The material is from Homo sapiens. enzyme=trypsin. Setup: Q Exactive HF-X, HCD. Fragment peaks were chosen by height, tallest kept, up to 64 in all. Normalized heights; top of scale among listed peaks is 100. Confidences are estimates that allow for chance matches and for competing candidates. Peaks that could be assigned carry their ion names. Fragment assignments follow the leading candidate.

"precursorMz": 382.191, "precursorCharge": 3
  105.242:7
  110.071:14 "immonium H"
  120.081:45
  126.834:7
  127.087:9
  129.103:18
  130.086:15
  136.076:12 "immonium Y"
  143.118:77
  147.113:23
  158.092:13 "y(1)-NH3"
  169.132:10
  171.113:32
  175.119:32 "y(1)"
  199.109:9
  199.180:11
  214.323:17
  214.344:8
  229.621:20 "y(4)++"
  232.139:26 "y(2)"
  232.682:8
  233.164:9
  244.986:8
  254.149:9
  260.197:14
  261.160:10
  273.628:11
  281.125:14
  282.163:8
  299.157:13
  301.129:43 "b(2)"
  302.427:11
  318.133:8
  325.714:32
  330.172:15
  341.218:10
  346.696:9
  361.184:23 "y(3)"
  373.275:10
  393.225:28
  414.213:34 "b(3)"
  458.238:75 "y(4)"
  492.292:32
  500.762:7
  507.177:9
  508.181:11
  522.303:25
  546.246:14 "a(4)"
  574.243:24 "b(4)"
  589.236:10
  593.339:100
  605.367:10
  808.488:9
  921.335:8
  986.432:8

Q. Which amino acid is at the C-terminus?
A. Arginine, i.e. R.

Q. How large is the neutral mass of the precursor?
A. It comes to 1143.551 Da, via (m/z − 1.00728) × 3.

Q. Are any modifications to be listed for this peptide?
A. Yes, the peptide bears carbamidomethylation on C4.

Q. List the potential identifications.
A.
#1 YHLC[+57.0215]LPEGR (0.99)

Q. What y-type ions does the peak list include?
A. y1, y2, y3 and y4.

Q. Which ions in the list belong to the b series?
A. b2, b3 and b4.

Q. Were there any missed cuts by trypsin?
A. None were missed.